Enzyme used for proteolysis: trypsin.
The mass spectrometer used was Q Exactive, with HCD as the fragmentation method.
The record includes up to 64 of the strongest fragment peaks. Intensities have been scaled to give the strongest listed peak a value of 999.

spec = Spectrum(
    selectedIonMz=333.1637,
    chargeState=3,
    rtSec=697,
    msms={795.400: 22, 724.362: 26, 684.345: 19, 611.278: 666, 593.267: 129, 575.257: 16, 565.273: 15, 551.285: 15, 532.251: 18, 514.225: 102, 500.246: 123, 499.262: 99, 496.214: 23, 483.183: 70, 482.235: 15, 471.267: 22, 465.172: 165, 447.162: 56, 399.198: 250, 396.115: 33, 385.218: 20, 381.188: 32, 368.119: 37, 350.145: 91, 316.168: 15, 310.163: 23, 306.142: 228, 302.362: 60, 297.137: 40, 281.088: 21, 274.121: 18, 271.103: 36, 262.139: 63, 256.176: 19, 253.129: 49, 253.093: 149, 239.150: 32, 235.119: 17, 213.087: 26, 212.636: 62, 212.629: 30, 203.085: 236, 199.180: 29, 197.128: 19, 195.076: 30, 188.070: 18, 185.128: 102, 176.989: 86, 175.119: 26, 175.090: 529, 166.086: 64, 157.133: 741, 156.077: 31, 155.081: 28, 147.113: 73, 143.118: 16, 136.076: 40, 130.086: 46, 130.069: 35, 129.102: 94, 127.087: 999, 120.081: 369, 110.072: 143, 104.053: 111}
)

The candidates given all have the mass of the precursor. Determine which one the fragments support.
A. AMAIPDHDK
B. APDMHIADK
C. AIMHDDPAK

Choice A (AMAIPDHDK).

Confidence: high, 99%
Ion assignments: Imm-M = 104.05; Imm-H = 110.07; y1-H2O = 129.10; y1-NH3 = 130.09; y1 = 147.11; int(AI-CO) = 157.13; a2 = 175.09; int(AI) = 185.13; b2 = 203.09; int(PD) = 213.09; int(DH) = 253.09; y2 = 262.14; b3 = 274.12; y5-H2O 2+ = 297.14; y5 2+ = 306.14; int(MAI) = 316.17; int(PDH) = 350.15; int(DHD) = 368.12; y3-H2O = 381.19; y3 = 399.20; int(PDHD) = 465.17; y4-H2O = 496.21; y4 = 514.23; y5-H2O = 593.27; y5 = 611.28; y6 = 724.36; y7 = 795.40